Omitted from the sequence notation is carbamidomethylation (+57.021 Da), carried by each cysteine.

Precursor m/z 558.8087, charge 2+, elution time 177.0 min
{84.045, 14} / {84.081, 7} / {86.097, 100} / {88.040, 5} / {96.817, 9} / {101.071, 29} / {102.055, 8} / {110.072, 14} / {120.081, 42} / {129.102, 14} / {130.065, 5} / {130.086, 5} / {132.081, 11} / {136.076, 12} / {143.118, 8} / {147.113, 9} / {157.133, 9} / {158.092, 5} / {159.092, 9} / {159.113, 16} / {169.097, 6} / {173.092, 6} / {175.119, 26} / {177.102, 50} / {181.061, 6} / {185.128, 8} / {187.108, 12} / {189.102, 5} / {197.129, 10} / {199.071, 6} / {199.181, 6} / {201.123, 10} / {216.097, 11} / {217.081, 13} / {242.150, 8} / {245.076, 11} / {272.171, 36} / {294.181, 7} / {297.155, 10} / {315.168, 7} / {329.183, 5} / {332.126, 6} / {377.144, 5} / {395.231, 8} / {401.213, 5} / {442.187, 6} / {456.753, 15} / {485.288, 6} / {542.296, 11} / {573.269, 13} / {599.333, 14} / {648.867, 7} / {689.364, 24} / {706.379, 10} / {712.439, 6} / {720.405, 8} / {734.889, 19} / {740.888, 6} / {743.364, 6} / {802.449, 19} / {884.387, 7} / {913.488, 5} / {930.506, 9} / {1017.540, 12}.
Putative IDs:
1. VSQIFFTFK	very high
Mods: none | Share of listed intensity explained: 47% | Bonds covered: 8 of 8 | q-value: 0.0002 | Order not shown by the fragments: none
Assigned peaks: imm. L/I = 86.097 | imm. F = 120.081 | imm. Q = 101.071 | y5 = 689.364 | y6 = 802.449 | a2 = 159.113 | y7-H2O²⁺ = 456.753 | imm. Q-NH3 = 84.045 | y1-H2O = 129.102 | b2 = 187.108 | y8 = 1017.540 | y4 = 542.296 | b3-H2O = 297.155 | y1 = 147.113 | y7 = 930.506 | y3 = 395.231 | imm. K-NH3 = 84.081 | b3 = 315.168 | y2 = 294.181 | b2-H2O = 169.097 | y7-NH3 = 913.488 | int(SQI) = 329.183 | y1-NH3 = 130.086

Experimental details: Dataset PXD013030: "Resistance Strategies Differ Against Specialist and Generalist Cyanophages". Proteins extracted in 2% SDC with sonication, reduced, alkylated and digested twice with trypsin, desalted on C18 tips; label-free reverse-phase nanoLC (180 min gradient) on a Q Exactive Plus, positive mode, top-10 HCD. Conditions of this sample: organism: Synechococcus; treatment: uninfected. The protease here was trypsin. Tandem mass spectra were obtained by HCD.